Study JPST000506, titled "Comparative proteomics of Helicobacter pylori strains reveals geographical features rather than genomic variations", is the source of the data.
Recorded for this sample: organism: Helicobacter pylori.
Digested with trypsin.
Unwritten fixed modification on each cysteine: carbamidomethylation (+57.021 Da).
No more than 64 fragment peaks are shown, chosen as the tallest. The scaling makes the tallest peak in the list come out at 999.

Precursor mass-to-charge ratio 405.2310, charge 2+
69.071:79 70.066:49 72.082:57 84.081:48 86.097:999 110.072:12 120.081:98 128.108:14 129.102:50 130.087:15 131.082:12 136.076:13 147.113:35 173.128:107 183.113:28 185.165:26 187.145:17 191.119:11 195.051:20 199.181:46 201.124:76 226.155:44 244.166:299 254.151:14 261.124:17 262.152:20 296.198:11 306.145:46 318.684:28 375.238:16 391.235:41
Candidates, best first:
  ISAFFPK (0.95)
Precursor error: -1.1 ppm
Share of listed intensity explained: 83%
Protein: tRNA modification GTPase MnmE (mnmE, O25991)
Order not fixed by the main ion series: I1-S2, A3-F4
Fragment matches: 70.066 = immonium P, 84.081 = immonium K-NH3, 86.097 = immonium L/I, 120.081 = immonium F, 129.102 = y1-H2O, 130.087 = y1-NH3, 147.113 = y1, 173.128 = a2, 183.113 = b2-H2O, 201.124 = b2, 226.155 = y2-H2O, 244.166 = y2, 254.151 = b3-H2O, 306.145 = int. SAF, 391.235 = y3